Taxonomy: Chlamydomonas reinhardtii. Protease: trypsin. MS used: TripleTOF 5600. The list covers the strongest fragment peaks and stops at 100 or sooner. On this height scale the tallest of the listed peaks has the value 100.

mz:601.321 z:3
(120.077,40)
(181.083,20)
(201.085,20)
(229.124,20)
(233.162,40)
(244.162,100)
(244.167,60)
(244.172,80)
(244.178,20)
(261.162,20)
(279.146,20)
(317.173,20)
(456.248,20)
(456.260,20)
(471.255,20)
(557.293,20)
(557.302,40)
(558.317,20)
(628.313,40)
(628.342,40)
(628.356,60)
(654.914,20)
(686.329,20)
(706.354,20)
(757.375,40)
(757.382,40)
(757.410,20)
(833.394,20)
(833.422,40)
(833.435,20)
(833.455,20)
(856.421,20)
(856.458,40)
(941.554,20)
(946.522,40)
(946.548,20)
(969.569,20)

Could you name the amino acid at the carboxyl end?
Lysine [K].

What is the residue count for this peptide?
Peptide length = 17 residues.

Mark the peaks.
y2 +PK 244.167, y4 +PD 456.248, y5++ +T 279.146, y6 +A 628.342, y7 +E 757.375, y8 +V 856.458, b6 557.293, b7 +E 686.329, b8 +F 833.394

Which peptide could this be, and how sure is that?
- IGDSLAEFLVEATPDPK | confident

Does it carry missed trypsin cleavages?
No.

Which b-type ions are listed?
b6, b7 and b8.